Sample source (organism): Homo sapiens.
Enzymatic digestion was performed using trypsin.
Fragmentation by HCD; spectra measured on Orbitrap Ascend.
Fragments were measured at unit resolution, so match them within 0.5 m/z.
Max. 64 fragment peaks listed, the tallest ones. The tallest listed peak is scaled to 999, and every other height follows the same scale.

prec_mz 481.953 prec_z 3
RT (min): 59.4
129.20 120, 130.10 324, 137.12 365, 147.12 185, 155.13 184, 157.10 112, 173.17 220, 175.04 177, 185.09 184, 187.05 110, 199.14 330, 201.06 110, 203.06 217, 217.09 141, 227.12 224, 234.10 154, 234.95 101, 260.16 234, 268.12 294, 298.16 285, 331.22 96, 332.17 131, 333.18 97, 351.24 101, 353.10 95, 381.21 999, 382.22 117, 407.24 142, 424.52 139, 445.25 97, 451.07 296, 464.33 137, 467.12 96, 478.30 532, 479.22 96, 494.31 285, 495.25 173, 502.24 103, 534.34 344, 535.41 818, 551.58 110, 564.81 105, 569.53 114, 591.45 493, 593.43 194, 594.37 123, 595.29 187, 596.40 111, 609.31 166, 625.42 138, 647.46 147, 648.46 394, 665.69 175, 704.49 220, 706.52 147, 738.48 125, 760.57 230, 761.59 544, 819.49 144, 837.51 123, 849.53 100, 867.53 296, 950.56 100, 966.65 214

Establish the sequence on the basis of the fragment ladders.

The precursor at m/z 481.953 with charge 3+ has a neutral mass of 1442.837 Da.

Series: y; read from: C-terminus; start: water plus a proton (19.018):
y? 155.13: +136.11 = unidentified residues
y? 381.21: +226.08 = a gap that could be E + P, or L/I + L/I
y? 494.31: +113.10 = L/I
y? 625.42: +131.11 = M
y? 738.48: +113.06 = L/I
y? 867.53: +129.05 = E
y? 966.65: +99.12 = V
Gap between the last y ion and the whole peptide (MH+): 477.19 = unidentified residues

b fragments, read from the N-terminus, starting with one proton (1.007):
b2 227.12: +226.11 = a gap that could be E + P, or L/I + L/I
b4 478.30: +251.18 = a gap that could be H + N
b? 819.49: +341.19 = unidentified residues
b? 950.56: +131.07 = M

Reading, N- to C-terminus: <gap 226.11><gap 251.18>VELML<gap 226.08><gap 136.11> (unresolved stretches are given as masses). I and L are not distinguished.

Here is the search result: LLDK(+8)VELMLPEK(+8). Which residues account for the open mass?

- LL: calculated 226.168, observed 226.11
- DK(+8): calculated 251.136, observed 251.18
- PE: calculated 226.095, observed 226.08
- K(+8): calculated 136.109, observed 136.11
Whole peptide: calculated 1442.839 Da, measured 1442.837.

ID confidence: confident, 99%
Explained peaks:
m/z 155.13: y1
m/z 381.21: y3
m/z 494.31: y4
m/z 625.42: y5
m/z 738.48: y6
m/z 867.53: y7
m/z 966.65: y8
m/z 609.31: y10++
m/z 227.12: b2
m/z 478.30: b4
m/z 819.49: b7
m/z 950.56: b8
m/z 137.12: y1-H2O
m/z 199.14: a2
m/z 382.22: y3 isotope
m/z 479.22: b4 isotope